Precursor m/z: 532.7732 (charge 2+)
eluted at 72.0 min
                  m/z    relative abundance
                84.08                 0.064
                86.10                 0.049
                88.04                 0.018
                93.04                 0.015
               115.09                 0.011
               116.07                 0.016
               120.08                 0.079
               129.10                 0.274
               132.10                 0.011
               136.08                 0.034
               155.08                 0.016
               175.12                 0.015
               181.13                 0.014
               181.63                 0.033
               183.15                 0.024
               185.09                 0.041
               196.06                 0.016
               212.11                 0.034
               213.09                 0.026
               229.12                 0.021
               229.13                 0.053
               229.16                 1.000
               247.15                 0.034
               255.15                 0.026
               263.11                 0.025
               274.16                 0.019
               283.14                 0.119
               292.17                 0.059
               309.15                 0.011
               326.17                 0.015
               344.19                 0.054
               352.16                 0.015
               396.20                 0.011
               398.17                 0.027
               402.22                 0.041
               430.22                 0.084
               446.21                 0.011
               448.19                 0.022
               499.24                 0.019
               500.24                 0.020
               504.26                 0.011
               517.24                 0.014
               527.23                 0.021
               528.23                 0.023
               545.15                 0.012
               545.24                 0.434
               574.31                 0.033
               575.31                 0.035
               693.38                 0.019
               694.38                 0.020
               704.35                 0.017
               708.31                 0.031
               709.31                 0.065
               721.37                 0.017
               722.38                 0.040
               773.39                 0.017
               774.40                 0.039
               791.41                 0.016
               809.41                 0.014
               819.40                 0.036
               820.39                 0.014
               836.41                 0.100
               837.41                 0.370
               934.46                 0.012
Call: KYPGGAFDPL [near certain, 98%]
Modified residues: none
Molecular formula: C51H73N11O14
Explained intensity: 58%
From protein: Chlorophyll a-b binding protein 6, chloroplastic (LHCA1, Q01667)
Neutral mass: 1063.532 Da
Specificity: one end was not made by the enzyme
Order taken from the database: K1-Y2, P3-A6
Identified fragments: 132.10 [y1] | 229.16 [y2] | 344.19 [y3] | 773.39 [y8] | 292.17 [b2] | 574.31 [b6] | 721.37 [b7] | 836.41 [b8] | 326.17 [y3-18] | 274.16 [b2-18] | 704.35 [b7-17] | 693.38 [a7] | 212.11 [PGG internal] | 283.14 [PGGA internal] | 430.22 [PGGAF internal] | 545.24 [PGGAFD internal] | 84.08 [K-17 immonium] | 86.10 [L/I immonium] | 88.04 [D immonium] | 120.08 [F immonium] | 136.08 [Y immonium]

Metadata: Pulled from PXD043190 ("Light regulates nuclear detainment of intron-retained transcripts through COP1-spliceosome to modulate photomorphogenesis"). This one is from Arabidopsis thaliana. Recorded for this sample: genotype: DCS1 overexpression (YFP tag); treatment: immunoprecipitation bait DCS1 (YFP tag). Proteins were cut into peptides with trypsin. How were the spectra acquired? On Orbitrap Fusion, using HCD.